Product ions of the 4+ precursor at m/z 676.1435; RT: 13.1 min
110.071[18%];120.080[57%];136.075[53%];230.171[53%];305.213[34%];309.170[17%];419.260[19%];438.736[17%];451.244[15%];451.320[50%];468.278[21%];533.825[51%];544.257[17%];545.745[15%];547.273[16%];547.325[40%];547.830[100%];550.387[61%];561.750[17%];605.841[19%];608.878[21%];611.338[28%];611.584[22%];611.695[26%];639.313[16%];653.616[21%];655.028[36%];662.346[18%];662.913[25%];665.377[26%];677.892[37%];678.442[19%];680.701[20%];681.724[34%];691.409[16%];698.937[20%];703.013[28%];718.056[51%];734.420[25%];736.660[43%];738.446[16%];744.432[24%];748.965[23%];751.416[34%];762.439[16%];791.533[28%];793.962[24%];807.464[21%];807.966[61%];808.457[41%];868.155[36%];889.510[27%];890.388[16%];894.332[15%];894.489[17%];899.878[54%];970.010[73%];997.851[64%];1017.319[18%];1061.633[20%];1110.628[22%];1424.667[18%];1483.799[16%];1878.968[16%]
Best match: [+304.2071]-NENK[+304.2071]PYLFYFNIVK[+304.2071]
Assignment confidence: 99%
Other candidates: n/a
Molecular formula: C111[13C]21H200N22[15N]6O31
Monoisotopic mass: 2700.5461 Da
Error: -0.4 ppm
Cleavages seen: 9 of 13
Organism: Homo sapiens
Neutral mass: 2700.545 Da
Order not fixed by the main ion series: E2-N3, P5-Y6, F10-I12
Fragment ions:
451.320  y1
550.387  y2
419.260  b1
662.346  b3
547.830  b4^2+
677.892  b6^2+
734.420  b7^2+
807.966  b8^2+
889.510  b9^2+
120.080  F immonium
136.075  Y immonium

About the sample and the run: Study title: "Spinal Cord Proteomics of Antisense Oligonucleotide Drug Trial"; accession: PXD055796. This one is from Homo sapiens. The sample: run type: fraction series; material: spinal cord tissue; extract: high-pH reversed-phase peptide fraction; fraction: 49. Protease for the digest: trypsin. Instrument: Orbitrap Astral, HCD.